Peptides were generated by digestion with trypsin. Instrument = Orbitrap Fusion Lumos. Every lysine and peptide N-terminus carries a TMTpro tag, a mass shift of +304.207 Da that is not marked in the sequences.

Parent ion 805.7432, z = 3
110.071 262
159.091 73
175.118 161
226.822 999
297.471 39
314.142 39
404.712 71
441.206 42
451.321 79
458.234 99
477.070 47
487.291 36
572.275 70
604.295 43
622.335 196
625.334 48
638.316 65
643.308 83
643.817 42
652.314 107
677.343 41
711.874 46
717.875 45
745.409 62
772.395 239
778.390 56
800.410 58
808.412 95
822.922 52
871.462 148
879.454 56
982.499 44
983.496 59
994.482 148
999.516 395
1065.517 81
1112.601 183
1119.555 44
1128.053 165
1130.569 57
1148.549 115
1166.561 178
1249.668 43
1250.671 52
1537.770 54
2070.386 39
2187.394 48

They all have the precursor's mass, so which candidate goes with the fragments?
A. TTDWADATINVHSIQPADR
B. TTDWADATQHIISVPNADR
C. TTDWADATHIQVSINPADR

C - TTDWADATHIQVSINPADR. The b and y ion matches total 10 for A, 11 for B and 16 for C.

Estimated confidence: almost certain
Matched peaks: 999.516 y9; 110.071 imm. H; 772.395 y7; 622.335 b3; 1112.601 y10; 1166.561 b8; 175.118 y1; 994.482 b6; 871.462 y8; 1148.549 b8-H2O; 652.314 b9 2+; 458.234 y4; 808.412 b4; 643.308 b9-H2O 2+; 1065.517 b7; 159.091 imm. W; 572.275 y5; 879.454 b5; 1250.671 y11 iso1; 625.334 y11 2+; 982.499 y9-NH3; 1249.668 y11; 441.206 y4-NH3